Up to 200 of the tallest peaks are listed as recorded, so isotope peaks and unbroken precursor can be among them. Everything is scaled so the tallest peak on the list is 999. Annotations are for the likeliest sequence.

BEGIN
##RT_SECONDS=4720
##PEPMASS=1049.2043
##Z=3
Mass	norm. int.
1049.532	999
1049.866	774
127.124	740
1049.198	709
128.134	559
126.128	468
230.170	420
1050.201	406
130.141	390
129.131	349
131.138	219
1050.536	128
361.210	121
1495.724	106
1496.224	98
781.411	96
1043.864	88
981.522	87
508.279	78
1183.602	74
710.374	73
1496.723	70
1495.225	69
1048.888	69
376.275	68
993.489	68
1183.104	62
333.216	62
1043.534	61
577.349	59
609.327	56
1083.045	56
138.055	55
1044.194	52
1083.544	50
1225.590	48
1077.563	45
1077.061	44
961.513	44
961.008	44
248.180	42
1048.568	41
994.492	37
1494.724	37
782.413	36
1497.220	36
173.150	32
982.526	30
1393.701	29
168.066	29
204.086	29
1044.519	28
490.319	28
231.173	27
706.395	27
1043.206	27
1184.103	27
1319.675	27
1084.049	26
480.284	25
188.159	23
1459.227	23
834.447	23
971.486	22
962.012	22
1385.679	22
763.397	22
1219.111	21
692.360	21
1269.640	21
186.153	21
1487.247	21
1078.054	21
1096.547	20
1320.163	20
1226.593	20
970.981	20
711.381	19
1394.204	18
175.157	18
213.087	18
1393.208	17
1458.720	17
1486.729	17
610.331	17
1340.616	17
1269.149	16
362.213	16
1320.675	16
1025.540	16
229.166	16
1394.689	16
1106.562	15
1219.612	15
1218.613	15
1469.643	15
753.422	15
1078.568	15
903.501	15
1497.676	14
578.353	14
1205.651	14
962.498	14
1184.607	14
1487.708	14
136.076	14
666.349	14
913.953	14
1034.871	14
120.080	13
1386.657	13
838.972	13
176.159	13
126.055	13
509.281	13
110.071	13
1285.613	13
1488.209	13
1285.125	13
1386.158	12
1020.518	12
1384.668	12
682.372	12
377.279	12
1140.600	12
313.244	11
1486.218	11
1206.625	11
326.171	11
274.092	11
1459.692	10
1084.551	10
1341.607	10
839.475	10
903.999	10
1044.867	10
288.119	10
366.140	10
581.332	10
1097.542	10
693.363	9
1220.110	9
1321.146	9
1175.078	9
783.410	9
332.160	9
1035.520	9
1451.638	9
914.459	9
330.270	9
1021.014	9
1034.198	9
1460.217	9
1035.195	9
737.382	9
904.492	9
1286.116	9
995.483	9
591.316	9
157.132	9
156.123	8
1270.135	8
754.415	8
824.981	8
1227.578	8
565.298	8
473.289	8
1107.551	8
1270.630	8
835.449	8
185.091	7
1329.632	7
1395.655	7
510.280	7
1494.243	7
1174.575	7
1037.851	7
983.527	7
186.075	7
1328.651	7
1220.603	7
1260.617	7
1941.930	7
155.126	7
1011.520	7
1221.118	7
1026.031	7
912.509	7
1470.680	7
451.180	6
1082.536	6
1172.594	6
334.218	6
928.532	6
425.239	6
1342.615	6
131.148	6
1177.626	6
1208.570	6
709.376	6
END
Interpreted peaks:
y1	376.275
y2	490.319
y3	577.349
y4	706.395
y5	834.447
y6	981.522
y7	1096.547
y8	1225.590
y9	1340.616
y10	1469.643
y11^2+	913.953
y12^2+	970.981
y13^2+	1020.518
y14^2+	1077.061
y16^2+	1183.104
y17^2+	1218.613
y18^2+	1269.149
y20^2+	1393.208
b1	361.210
b2	508.279
b3	609.327
b4	710.374
b5	781.411
b7	993.489
b8	1106.562
b9	1205.651
b10	1319.675
b11^2+	838.972
b12^2+	903.501
b13^2+	961.008
b14^2+	1025.540
b15^2+	1083.045
b18^2+	1285.125
b19^2+	1328.651
b20^2+	1385.679
y2-17	473.289
y8-17	1208.570
y10-18	1451.638
y13-18^2+	1011.520
y16-17^2+	1174.575
y18-17^2+	1260.617
y20-17^2+	1384.668
b3-18	591.316
b4-18	692.360
b5-18	763.397
a1	333.216
a2	480.284
a3	581.332
parent-18^3+	1043.206
parent-17^3+	1043.534
parent^3+	1049.198
int PD-28	185.091
int PD	213.087
int PDL	326.171
int PDLV	425.239
Imm-F	120.080
cleaved tag	230.170
reporter ion	126.128
reporter ion	127.124
reporter ion	128.134
reporter ion	129.131
reporter ion	130.141
reporter ion	131.138
reporter ion	131.148
cleaved tag isotope	231.173
a1 isotope	334.218
b1 isotope	362.213
y1 isotope	377.279
b2 isotope	509.281
b2 2nd isotope	510.280
y3 isotope	578.353
b3 isotope	610.331
b4-18 isotope	693.363
b4 isotope	711.381
b5 isotope	782.413
b5 2nd isotope	783.410
y5 isotope	835.449
b11^2+ isotope	839.475
b12^2+ isotope	903.999
b12^2+ 2nd isotope	904.492
y11^2+ isotope	914.459
b13^2+ isotope	961.513
b13^2+ 2nd isotope	962.012
y12^2+ isotope	971.486
y6 isotope	982.526
y6 2nd isotope	983.527
b7 isotope	994.492
y13^2+ isotope	1021.014
parent-17^3+ isotope	1043.864
parent-17^3+ 2nd isotope	1044.194
parent^3+ isotope	1049.532
parent^3+ 2nd isotope	1049.866
parent^3+ 3rd isotope	1050.201
y14^2+ isotope	1077.563
b15^2+ isotope	1083.544
b15^2+ 2nd isotope	1084.049
b15^2+ 3rd isotope	1084.551
y7 isotope	1097.542
y16-17^2+ isotope	1175.078
y16^2+ isotope	1183.602
y16^2+ 2nd isotope	1184.103
y16^2+ 3rd isotope	1184.607
y17^2+ isotope	1219.111
y17^2+ 2nd isotope	1219.612
y17^2+ 3rd isotope	1220.110
y8 isotope	1226.593
y18^2+ isotope	1269.640
y18^2+ 2nd isotope	1270.135
y18^2+ 3rd isotope	1270.630
b10 isotope	1320.675
y20^2+ isotope	1393.701
y20^2+ 2nd isotope	1394.204
Suggested sequence: [TMT6plex]-MFTTAPDLVNK[TMT6plex]EDEDFQESNK[TMT6plex]
Match probability: 99%
Formula: C129[13C]12H220N29[15N]3O46S | Monoisotopic mass: 3144.5894 Da | Precursor error: +0.5 ppm | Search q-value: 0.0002 | Order taken from the database: P6-D7

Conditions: The sample material stems from Canis lupus. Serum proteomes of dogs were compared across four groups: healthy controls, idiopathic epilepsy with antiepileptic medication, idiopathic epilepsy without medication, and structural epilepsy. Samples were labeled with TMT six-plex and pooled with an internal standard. Sample conditions: material: serum. Digested with trypsin. MS instrument: Q Exactive.